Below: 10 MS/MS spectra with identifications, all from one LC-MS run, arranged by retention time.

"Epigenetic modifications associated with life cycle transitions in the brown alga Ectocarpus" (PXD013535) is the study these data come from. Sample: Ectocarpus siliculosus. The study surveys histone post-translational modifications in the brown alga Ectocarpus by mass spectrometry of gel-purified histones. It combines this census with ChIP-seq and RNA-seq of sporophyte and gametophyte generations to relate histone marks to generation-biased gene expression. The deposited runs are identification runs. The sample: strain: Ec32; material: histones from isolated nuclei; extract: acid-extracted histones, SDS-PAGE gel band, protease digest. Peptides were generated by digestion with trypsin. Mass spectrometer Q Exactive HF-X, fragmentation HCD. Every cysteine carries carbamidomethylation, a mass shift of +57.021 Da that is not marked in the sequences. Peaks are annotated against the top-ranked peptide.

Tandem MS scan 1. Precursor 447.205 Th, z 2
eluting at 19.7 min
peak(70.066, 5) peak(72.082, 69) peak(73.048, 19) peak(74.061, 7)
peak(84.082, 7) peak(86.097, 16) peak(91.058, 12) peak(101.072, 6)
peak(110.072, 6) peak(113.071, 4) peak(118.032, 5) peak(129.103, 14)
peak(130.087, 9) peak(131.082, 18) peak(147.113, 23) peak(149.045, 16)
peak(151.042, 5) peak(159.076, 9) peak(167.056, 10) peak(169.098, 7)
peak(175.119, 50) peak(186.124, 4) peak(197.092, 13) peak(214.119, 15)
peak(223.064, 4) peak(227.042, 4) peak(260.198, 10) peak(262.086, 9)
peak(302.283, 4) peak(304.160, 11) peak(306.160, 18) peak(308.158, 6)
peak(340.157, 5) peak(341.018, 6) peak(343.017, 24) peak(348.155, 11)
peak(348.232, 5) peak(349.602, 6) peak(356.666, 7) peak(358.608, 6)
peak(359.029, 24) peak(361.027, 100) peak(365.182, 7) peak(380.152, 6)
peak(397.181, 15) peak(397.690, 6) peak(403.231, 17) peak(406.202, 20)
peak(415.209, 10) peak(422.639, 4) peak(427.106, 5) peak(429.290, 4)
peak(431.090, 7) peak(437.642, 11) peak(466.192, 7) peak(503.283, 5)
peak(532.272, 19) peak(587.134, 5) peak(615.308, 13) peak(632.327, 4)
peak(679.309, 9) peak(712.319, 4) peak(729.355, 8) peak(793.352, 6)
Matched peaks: 147.113 [y1], 86.097 [Imm-L/I], 129.103 [y1-H2O], 415.209 [precursor-CH4SO++], 260.198 [y2], 262.086 [b2], 130.087 [y1-NH3], 84.082 [Imm-K-NH3], 101.072 [Imm-Q], 503.283 [y4], 632.327 [y5]
Proposed peptide: M(ox)NEDQLK
Probability: 90%
Next best: n/a
Modifications: oxidation on M1
Molecular formula: C35H60N10O15S
Explained intensity: 14%
Bonds covered: 4 of 6
Likely interfering peptide: VNM(ox)EVER [z=2] - 175.119 [y1], 214.119 [b2], 304.160 [y2], 403.231 [y3], 532.272 [y4], 679.309 [y5], 793.352 [y6]

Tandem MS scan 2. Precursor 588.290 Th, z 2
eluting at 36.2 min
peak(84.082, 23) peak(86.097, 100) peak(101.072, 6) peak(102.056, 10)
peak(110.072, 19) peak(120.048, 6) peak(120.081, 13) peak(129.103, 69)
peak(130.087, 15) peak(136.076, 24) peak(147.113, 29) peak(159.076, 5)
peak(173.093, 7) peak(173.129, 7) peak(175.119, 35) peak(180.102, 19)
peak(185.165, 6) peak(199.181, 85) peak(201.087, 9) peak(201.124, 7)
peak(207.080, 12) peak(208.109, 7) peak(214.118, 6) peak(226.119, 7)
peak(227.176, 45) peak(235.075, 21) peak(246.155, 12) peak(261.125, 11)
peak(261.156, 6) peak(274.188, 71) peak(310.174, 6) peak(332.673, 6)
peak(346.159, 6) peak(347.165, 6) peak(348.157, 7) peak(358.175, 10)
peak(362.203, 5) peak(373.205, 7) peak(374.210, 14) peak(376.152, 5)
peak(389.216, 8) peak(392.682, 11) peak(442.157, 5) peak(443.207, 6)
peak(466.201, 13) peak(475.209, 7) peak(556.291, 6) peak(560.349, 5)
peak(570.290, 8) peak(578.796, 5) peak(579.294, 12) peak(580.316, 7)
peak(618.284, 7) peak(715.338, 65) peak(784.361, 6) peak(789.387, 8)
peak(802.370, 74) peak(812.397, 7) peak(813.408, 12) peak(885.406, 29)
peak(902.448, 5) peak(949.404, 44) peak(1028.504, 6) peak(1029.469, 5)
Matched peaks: 86.097 [Imm-L/I], 199.181 [a2], 802.370 [y7], 274.188 [y2], 715.338 [y6], 227.176 [b2], 949.404 [y8], 175.119 [y1], 885.406 [y8-CH4SO], 235.075 [internal M(ox)S], 374.210 [b3], 466.201 [y8-H2O++], 207.080 [internal M(ox)S-CO], 261.125 [internal LM(ox)], 392.682 [y7-H2O++], 358.175 [y6++], 389.216 [y3], 475.209 [y8++], 348.157 [internal LM(ox)S], 618.284 [y5], 784.361 [y7-H2O], 443.207 [y8-CH4SO++], 556.291 [precursor-CH4SO++], 442.157 [internal PNDD]
Proposed peptide: LLM(ox)SPNDDVR
Probability: 99%
Next best: n/a
Modifications: oxidation on M3
Molecular formula: C48H82N14O18S
Explained intensity: 62%
Bonds covered: 7 of 9

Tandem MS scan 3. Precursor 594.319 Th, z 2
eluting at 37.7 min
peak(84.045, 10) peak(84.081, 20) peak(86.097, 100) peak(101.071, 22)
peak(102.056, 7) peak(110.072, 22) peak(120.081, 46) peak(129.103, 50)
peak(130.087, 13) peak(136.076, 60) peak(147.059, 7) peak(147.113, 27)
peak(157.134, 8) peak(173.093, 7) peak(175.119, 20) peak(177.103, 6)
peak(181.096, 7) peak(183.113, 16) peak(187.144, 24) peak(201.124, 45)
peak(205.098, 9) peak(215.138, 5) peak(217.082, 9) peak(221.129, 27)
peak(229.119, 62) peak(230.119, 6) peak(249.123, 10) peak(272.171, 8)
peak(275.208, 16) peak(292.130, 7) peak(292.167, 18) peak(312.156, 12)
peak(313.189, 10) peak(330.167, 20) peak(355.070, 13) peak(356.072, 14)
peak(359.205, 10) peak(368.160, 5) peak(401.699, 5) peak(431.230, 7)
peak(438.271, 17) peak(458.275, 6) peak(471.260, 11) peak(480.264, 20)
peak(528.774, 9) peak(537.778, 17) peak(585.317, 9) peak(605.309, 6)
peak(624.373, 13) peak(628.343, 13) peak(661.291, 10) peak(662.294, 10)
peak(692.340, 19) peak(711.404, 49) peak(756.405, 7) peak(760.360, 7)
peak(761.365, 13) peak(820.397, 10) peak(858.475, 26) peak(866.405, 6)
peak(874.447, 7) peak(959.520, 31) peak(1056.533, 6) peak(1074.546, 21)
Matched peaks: 86.097 [Imm-L/I], 229.119 [b2], 136.076 [Imm-Y], 129.103 [y1-H2O], 711.404 [y6], 120.081 [Imm-F], 201.124 [a2], 959.520 [y8], 147.113 [y1], 221.129 [internal TF-CO], 858.475 [y7], 1074.546 [y9], 84.081 [Imm-K-NH3], 330.167 [b3], 480.264 [y8++], 292.167 [internal YK], 438.271 [y3], 537.778 [y9++], 275.208 [y2], 130.087 [y1-NH3], 624.373 [y5], 312.156 [b3-H2O], 471.260 [y8-H2O++], 249.123 [internal TF], 585.317 [precursor-H2O++], 217.082 [internal DT], 528.774 [y9-H2O++], 1056.533 [y9-H2O]
Proposed peptide: LDTFSSVYKK
Probability: 99%
Next best: n/a
Modifications: none
Molecular formula: C55H86N12O17
Explained intensity: 67%
Bonds covered: 8 of 9
Likely interfering peptide: FGYQSM(ox)VSPR [z=2] - 175.119 [y1], 205.098 [b2], 272.171 [y2], 359.205 [y3], 368.160 [b3], 458.275 [y4], 605.309 [y5], 692.340 [y6], 820.397 [y7]

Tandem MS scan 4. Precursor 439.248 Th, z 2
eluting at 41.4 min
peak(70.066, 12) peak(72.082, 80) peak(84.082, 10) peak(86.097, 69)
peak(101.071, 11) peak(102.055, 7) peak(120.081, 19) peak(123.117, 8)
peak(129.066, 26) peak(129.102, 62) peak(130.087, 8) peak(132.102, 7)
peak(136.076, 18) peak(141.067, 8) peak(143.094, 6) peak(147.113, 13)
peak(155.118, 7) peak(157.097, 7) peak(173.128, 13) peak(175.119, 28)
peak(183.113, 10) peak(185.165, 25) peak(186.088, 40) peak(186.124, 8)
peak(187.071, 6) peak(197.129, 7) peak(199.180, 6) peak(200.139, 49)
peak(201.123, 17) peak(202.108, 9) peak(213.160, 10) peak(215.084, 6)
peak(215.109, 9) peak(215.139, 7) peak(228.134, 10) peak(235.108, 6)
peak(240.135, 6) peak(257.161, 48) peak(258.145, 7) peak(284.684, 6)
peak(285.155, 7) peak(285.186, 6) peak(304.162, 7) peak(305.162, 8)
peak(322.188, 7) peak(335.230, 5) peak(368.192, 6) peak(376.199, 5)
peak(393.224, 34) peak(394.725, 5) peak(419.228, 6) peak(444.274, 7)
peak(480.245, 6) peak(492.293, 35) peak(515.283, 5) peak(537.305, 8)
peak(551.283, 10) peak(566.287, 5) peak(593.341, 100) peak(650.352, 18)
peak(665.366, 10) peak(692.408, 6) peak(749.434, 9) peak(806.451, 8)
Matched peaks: 593.341 [y5], 72.082 [Imm-V], 129.102 [internal GV-CO], 257.161 [a4], 186.088 [b3], 492.293 [y4], 393.224 [y3], 175.119 [y1], 129.066 [b2], 120.081 [Imm-F], 201.123 [internal VT], 173.128 [internal VT-CO], 101.071 [a2], 183.113 [internal VT-H2O], 749.434 [y7], 806.451 [y8], 305.162 [y2-NH3], 157.097 [internal GV], 258.145 [internal GVT], 285.155 [b4], 322.188 [y2], 419.228 [internal TVAF], 368.192 [b5-H2O], 692.408 [y6], 240.135 [internal GVT-H2O], 376.199 [y3-NH3], 394.725 [y8-H2O++]
Proposed peptide: AGGVTVAFR
Probability: 99%
Next best: n/a
Modifications: none
Molecular formula: C39H64N12O11
Explained intensity: 59%
Bonds covered: 8 of 8

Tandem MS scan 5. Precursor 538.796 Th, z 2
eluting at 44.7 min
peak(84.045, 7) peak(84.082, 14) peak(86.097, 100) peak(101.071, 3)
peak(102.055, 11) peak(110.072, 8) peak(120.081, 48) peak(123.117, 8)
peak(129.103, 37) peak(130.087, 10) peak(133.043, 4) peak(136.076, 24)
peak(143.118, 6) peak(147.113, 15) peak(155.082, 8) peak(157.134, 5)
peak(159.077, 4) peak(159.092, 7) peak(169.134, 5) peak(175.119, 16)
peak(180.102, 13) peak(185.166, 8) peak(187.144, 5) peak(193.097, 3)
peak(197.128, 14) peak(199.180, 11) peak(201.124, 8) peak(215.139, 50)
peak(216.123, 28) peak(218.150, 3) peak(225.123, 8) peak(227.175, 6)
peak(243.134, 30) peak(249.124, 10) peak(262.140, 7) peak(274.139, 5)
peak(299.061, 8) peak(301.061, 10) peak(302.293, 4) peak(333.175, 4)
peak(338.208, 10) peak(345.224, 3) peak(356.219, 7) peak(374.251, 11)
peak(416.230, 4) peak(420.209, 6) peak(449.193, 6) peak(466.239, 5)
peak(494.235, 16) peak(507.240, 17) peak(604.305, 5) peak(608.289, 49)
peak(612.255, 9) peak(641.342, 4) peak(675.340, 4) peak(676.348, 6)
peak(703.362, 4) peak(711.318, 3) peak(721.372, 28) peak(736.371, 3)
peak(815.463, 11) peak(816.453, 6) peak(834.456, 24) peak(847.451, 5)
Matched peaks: 86.097 [Imm-L/I], 215.139 [a2], 608.289 [y6], 129.103 [y1-H2O], 243.134 [b2], 721.372 [y7], 834.456 [y8], 507.240 [y5], 147.113 [y1], 84.082 [Imm-K-NH3], 199.180 [internal LL-CO], 102.055 [a1], 338.208 [b3-H2O], 130.087 [y1-NH3], 225.123 [b2-H2O], 262.140 [y2], 356.219 [b3], 84.045 [Imm-E-H2O], 420.209 [y4], 816.453 [y8-H2O], 227.175 [internal LL], 703.362 [y7-H2O], 159.077 [internal SA], 333.175 [y3]
Proposed peptide: ELLLTSSADK
Probability: 99%
Next best: n/a
Modifications: none
Molecular formula: C46H81N11O18
Explained intensity: 56%
Bonds covered: 8 of 9

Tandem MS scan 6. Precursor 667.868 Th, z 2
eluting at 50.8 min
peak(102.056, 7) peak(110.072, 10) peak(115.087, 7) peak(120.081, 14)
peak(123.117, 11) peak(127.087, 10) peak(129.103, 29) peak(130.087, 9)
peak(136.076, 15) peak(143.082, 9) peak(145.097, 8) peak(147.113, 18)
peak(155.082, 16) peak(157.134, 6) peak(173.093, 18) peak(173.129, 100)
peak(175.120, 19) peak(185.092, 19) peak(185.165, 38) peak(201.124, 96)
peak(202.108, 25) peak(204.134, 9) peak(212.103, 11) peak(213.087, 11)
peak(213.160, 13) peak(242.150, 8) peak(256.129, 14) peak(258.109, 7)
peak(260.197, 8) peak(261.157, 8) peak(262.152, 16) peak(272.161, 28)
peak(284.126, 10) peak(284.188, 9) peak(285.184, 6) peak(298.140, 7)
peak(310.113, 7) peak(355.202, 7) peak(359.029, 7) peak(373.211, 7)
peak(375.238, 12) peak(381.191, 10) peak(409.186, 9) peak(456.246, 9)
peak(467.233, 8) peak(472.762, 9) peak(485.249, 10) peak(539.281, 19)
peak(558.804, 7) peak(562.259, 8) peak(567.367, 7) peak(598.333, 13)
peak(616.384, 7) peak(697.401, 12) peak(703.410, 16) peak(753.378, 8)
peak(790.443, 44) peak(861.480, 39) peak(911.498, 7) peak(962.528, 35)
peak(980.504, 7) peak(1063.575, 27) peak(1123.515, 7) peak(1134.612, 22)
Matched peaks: 173.129 [a2], 201.124 [b2], 790.443 [y7], 861.480 [y8], 962.528 [y9], 272.161 [b3], 1063.575 [y10], 1134.612 [y11], 175.120 [y1], 173.093 [internal AT], 703.410 [y6], 155.082 [internal AT-H2O], 262.152 [y2], 375.238 [y3], 472.762 [y9-H2O++], 456.246 [b5-H2O], 145.097 [internal AT-CO], 242.150 [internal QI], 373.211 [b4], 355.202 [b4-H2O], 558.804 [y11-H2O++], 616.384 [y5]
Proposed peptide: SLATTASSQILSR
Probability: 99%
Next best: n/a
Modifications: none
Molecular formula: C55H99N17O21
Explained intensity: 54%
Bonds covered: 10 of 12

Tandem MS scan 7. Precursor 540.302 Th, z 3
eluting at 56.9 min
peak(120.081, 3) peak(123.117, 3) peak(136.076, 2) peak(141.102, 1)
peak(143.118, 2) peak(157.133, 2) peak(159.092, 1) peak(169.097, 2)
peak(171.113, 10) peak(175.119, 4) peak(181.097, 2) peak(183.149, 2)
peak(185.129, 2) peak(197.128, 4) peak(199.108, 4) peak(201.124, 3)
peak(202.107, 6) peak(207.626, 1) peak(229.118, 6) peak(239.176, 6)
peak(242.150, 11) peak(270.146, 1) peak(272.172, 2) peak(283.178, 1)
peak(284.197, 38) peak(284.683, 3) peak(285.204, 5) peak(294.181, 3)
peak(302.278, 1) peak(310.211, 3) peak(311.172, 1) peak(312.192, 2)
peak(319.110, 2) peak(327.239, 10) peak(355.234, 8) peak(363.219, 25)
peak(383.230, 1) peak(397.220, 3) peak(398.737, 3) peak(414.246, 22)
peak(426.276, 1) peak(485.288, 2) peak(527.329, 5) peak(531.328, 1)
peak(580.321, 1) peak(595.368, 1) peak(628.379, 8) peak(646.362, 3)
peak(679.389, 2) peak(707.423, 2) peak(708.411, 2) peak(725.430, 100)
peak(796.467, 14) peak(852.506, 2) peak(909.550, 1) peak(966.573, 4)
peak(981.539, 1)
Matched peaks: 229.118 [b2], 175.119 [y1], 201.124 [a2], 646.362 [y13++], 852.506 [y8], 595.368 [y5]
Proposed peptide: VEVPGGVESGIAIHVR
Probability: 90%
Next best: n/a
Modifications: none
Molecular formula: C71H119N21O22
Explained intensity: 5%
Bonds covered: 5 of 15
Likely interfering peptide: LGLAPTIPAAR [z=2] - 171.113 [b2], 284.197 [b3], 355.234 [b4], 414.246 [y4], 527.329 [y5], 628.379 [y6], 725.430 [y7], 796.467 [y8], 909.550 [y9], 966.573 [y10]

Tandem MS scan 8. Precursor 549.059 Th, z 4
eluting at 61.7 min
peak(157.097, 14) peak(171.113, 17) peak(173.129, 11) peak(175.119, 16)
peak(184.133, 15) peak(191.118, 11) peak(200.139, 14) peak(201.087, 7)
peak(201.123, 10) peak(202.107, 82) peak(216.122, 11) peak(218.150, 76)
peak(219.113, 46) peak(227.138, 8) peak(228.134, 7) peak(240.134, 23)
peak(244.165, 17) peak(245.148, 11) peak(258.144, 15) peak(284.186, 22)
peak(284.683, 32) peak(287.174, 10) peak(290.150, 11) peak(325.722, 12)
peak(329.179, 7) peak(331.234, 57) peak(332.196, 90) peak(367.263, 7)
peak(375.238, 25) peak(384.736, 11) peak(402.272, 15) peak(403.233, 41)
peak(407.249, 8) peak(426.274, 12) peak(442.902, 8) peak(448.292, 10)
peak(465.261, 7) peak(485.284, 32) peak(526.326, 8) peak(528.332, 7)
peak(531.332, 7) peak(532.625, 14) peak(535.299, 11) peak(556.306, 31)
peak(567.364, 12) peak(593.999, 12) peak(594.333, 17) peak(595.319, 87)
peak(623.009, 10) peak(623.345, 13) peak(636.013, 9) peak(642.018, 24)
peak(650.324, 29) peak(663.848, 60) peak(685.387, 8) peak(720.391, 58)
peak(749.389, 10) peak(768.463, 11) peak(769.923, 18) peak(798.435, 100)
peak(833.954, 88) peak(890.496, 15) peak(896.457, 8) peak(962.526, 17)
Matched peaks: 798.435 [y14++], 833.954 [y15++], 595.319 [y10++], 663.848 [y11++], 720.391 [y12++], 556.306 [y15+++], 375.238 [y3], 642.018 [y18+++], 240.134 [internal LGS-H2O], 769.923 [y13++], 171.113 [internal GL], 962.526 [y18++], 594.333 [y16+++ isotope], 175.119 [y1], 890.496 [y16++], 258.144 [internal LGS], 157.097 [b2], 532.625 [y14+++], 623.345 [y17+++ isotope], 593.999 [y16+++], 173.129 [internal SL-CO], 201.123 [internal SL], 623.009 [y17+++], 636.013 [b19+++], 442.902 [y11+++], 329.179 [internal GSLA], 465.261 [y8++], 201.087 [internal AE], 228.134 [internal GLG]
Proposed peptide: VGLGSLAGVIHPYPTRAESIR
Probability: 99%
Next best: n/a
Modifications: none
Molecular formula: C98H161N29O28
Explained intensity: 49%
Bonds covered: 14 of 20

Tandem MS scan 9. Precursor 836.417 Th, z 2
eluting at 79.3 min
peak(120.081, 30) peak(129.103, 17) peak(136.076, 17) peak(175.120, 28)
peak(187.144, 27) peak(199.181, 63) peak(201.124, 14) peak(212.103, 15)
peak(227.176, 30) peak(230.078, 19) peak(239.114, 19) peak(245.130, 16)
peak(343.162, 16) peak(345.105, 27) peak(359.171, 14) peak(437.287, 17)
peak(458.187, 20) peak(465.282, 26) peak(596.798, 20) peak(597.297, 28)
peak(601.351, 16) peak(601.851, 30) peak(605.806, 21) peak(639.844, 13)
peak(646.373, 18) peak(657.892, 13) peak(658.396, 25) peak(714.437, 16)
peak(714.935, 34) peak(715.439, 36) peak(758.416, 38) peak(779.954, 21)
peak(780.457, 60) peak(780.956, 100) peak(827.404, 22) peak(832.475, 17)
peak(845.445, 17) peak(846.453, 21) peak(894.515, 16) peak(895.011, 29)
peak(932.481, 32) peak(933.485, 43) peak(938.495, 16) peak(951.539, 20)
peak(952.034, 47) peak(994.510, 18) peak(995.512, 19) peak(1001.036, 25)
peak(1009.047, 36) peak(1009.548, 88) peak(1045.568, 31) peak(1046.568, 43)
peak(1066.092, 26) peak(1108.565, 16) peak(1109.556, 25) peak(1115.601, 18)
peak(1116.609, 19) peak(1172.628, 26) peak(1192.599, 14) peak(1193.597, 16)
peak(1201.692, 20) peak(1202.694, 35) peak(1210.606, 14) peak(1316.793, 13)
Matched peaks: 175.120 [y1], 1172.628 [y10], 827.404 [precursor-H2O++], 1116.609 [y9 isotope], 646.373 [y5], 1115.601 [y9], 832.475 [y7]
Proposed peptide: QANGEGPWSVATLWR
Probability: 90%
Next best: n/a
Modifications: none
Molecular formula: C75H110N22O22
Explained intensity: 9%
Bonds covered: 5 of 14

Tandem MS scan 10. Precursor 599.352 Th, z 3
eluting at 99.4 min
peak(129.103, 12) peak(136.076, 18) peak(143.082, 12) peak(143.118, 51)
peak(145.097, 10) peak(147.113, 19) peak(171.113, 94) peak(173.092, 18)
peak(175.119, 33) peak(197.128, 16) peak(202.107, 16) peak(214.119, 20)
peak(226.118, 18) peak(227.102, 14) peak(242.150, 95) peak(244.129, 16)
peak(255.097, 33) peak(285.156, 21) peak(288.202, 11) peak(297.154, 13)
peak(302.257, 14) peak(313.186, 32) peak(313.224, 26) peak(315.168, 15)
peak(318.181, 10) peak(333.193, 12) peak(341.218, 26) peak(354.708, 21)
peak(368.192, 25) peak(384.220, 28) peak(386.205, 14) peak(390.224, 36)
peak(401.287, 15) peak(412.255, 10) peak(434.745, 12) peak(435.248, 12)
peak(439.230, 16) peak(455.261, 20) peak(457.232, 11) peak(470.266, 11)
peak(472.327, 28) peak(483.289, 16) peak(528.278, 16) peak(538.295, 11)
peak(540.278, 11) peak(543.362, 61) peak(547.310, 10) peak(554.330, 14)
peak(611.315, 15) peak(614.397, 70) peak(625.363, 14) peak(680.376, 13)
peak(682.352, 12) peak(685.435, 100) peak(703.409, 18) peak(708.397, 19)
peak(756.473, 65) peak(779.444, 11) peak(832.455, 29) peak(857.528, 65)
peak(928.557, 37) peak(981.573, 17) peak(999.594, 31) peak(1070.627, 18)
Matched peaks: 685.435 [y7], 242.150 [b3], 171.113 [b2], 614.397 [y6], 756.473 [y8], 857.528 [y9], 543.362 [y5], 143.118 [a2], 928.557 [y10], 175.119 [y1], 313.186 [internal AAVA], 999.594 [y11], 472.327 [y4], 313.224 [a4], 341.218 [b4], 285.156 [internal AAAA], 214.119 [internal AAA], 708.397 [b9-H2O], 1070.627 [y12], 226.118 [internal AAT-H2O], 173.092 [internal AT], 244.129 [internal AAT], 483.289 [b6], 315.168 [internal AAAT], 401.287 [y3], 554.330 [b7], 625.363 [b8], 143.082 [internal AA], 779.444 [b10-H2O], 288.202 [y2], 412.255 [b5], 145.097 [internal AT-CO]
Proposed peptide: VAAVAAAATAAATAAAAAILR
Probability: 99%
Next best: n/a
Modifications: none
Molecular formula: C78H138N24O24
Explained intensity: 67%
Bonds covered: 19 of 20